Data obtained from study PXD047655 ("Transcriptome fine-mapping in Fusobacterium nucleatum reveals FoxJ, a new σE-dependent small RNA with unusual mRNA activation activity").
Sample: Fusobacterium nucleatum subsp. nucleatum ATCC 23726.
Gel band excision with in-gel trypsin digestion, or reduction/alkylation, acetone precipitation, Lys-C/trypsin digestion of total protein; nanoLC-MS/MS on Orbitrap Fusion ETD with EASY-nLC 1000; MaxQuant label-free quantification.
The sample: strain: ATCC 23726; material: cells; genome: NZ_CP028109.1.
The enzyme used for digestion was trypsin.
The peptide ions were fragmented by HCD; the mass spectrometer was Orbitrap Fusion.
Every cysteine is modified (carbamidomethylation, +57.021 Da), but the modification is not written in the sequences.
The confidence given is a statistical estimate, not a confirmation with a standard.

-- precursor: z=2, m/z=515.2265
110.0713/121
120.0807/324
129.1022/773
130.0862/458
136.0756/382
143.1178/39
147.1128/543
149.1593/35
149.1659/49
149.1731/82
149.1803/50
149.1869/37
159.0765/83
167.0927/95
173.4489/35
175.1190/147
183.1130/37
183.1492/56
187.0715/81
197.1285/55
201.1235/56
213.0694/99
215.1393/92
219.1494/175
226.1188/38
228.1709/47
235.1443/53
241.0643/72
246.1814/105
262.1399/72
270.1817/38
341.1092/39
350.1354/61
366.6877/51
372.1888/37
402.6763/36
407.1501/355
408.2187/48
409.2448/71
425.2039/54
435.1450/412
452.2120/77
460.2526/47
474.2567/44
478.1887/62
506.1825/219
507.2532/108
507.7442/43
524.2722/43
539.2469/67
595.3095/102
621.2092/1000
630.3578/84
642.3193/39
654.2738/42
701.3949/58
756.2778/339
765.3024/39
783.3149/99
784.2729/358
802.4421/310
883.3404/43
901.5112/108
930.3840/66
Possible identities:
1. VFEDNYDK | 0.90
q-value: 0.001 | Measured neutral mass: 1028.438 Da | Stretches of unproven order: none
Fragment annotation: 120.0807 -> imm F, 129.1022 -> y1-H2O, 130.0862 -> y1-NH3, 136.0756 -> imm Y, 147.1128 -> y1, 219.1494 -> a2, 262.1399 -> y2, 425.2039 -> y3, 539.2469 -> y4, 654.2738 -> y5, 765.3024 -> y6-H2O, 783.3149 -> y6, 883.3404 -> b7, 930.3840 -> y7